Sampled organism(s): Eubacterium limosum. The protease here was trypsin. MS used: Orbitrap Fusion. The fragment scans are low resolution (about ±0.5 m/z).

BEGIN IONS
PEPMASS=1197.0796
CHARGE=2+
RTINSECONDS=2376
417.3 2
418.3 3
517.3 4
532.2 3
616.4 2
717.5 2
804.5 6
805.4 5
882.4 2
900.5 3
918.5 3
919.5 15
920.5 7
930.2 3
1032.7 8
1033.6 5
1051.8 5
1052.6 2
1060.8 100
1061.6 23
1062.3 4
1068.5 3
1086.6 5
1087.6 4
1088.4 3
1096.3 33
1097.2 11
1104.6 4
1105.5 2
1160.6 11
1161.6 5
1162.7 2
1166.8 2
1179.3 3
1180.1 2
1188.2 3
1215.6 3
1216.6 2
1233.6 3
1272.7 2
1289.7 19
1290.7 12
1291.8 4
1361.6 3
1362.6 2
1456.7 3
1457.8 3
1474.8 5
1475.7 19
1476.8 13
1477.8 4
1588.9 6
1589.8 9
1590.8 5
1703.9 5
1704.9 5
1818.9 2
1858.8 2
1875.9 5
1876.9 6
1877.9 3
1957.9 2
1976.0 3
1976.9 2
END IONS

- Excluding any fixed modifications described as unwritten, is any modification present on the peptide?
  The answer is no.

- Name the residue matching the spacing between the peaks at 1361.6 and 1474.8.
  Delta = 113.2; match: leucine or isoleucine (L/I) (residue mass 113.1).

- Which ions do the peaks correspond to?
  m/z 418.3: y4
m/z 517.3: y5 +V
m/z 616.4: y6 +V
m/z 717.5: y7 +T
m/z 804.5: y8 +S
m/z 919.5: y9 +D
m/z 1032.7: y10 +I
m/z 1160.6: y11 +Q
m/z 1289.7: y12 +E
m/z 1475.7: y13 +W
m/z 1588.9: y14 +L
m/z 1703.9: y15 +D
m/z 1818.9: y16 +D
m/z 1875.9: y17 +G
m/z 1060.8: y19^2+ +PF
m/z 1096.3: y20^2+ +A
m/z 805.4: b8
m/z 918.5: b9 +L
m/z 1104.6: b10 +W
m/z 1233.6: b11 +E
m/z 1361.6: b12 +Q
m/z 1474.8: b13 +I
m/z 1589.8: b14 +D
m/z 1876.9: b17 +STV
m/z 1976.0: b18 +V
m/z 1272.7: y12-NH3
m/z 900.5: b9-H2O
m/z 1086.6: b10-H2O
m/z 1215.6: b11-H2O
m/z 1456.7: b13-H2O
m/z 1957.9: b18-H2O
m/z 1188.2: precursor-H2O^2+
m/z 920.5: y9 isotope
m/z 1033.6: y10 isotope
m/z 1087.6: b10-H2O isotope
m/z 1105.5: b10 isotope
m/z 1161.6: y11 isotope
m/z 1290.7: y12 isotope
m/z 1362.6: b12 isotope
m/z 1476.8: y13 isotope
m/z 1590.8: b14 isotope
m/z 1704.9: y15 isotope
m/z 1877.9: b17 isotope
m/z 1976.9: b18 isotope

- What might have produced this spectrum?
  TTAPFGDDLWEQIDSTVVEAAK (0.99)

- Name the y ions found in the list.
  y4, y5, y6, y7, y8, y9, y10, y11, y12, y13, y14, y15, y16, y17, y19 and y20.

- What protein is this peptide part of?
  Type 1 encapsulin shell protein (B2M23_19830, A0AAC9W508), residues 7 to 28 (other genes whose proteins hold it: 2).

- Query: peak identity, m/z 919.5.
  Assignment for m/z 919.5: y9, i.e. the last 9 residues (DSTVVEAAK), charge 1+.

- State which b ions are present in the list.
  b8, b9, b10, b11, b12, b13, b14, b17 and b18.